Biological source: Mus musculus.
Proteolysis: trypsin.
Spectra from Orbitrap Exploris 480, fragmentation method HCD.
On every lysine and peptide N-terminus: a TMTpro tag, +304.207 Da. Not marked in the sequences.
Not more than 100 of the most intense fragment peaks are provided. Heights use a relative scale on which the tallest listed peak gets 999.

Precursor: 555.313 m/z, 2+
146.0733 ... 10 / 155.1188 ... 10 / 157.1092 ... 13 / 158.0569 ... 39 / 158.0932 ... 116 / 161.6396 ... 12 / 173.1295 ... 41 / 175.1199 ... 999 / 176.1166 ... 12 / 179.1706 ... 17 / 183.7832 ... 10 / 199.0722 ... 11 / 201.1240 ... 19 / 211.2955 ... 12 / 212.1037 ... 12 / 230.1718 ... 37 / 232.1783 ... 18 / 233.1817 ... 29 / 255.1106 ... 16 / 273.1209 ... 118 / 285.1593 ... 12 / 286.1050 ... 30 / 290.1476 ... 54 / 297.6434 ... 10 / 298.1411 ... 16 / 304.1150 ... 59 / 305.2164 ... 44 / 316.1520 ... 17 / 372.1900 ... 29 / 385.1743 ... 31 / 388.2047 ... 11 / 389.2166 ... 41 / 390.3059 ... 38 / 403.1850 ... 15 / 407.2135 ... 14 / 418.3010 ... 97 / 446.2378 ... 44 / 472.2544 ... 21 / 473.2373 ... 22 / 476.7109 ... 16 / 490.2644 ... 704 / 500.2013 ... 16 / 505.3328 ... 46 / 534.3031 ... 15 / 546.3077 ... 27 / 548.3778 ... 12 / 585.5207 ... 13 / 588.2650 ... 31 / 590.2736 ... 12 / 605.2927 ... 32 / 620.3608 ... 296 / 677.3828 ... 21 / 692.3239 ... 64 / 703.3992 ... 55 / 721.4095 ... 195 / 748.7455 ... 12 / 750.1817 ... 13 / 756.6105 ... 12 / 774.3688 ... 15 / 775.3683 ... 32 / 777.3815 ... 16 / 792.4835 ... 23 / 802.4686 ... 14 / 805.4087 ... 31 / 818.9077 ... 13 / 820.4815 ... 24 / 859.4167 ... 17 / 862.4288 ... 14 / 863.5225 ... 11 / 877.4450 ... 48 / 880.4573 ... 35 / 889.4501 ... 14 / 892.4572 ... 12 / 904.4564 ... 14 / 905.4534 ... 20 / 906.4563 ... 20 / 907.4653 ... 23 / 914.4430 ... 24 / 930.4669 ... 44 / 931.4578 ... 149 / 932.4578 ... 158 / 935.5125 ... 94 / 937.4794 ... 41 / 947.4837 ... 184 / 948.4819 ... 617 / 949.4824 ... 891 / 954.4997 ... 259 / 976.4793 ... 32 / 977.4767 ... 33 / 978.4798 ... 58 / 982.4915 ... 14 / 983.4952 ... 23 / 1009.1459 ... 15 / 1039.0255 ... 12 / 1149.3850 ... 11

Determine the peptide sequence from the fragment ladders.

Precursor m/z 555.313 at 2+ works out to 1108.611 Da neutral mass.

y series (read from the C-terminus; start 19.018, water plus a proton):
y1 175.1199: +156.1021 = R
y2 290.1476: +115.0277 = D
y3 389.2166: +99.0690 = V
y4 490.2644: +101.0478 = T
y5 605.2927: +115.0283 = D
y6 692.3239: +87.0312 = S
Last y ion to MH+: 417.29 = L/I with the terminal +304.21

From a start of one proton (1.007), the b ions read from the N-terminal end:
b1 418.3010: +417.2937 = L/I with the terminal +304.21
b2 505.3328: +87.0318 = S
b3 620.3608: +115.0280 = D
b4 721.4095: +101.0487 = T
b5 820.4815: +99.0720 = V
b6 935.5125: +115.0310 = D
MH+ minus water minus the last b ion: 156.10 = R

LSDTVDR is the matched peptide, and its calculated mass is 1108.605 Da. Caveat: nothing in these steps tells L from I.

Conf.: very high, 99%
Fragment matches:
- y1, 175.1199
- y4, 490.2644
- b3, 620.3608
- b4, 721.4095
- y2-NH3, 273.1209
- y1-NH3, 158.0932
- b1, 418.3010
- b6, 935.5125
- y6, 692.3239
- int. SDT, 304.1150
- b4-H2O, 703.3992
- y2, 290.1476
- b2, 505.3328
- tag ion, 305.2164
- int. TV-CO, 173.1295
- y3, 389.2166
- a1, 390.3059
- y5, 605.2927
- y5-NH3, 588.2650
- int. SDT-H2O, 286.1050
- y3-NH3, 372.1900
- parent-H2O^2, 546.3077
- b5, 820.4815
- a5, 792.4835
- y4-NH3, 473.2373
- y4-H2O, 472.2544
- int. TV, 201.1240
- int. DTV, 316.1520
- int. DTV-H2O, 298.1411
- int. SDTV, 403.1850
- b5-H2O, 802.4686
- y1-H2O, 157.1092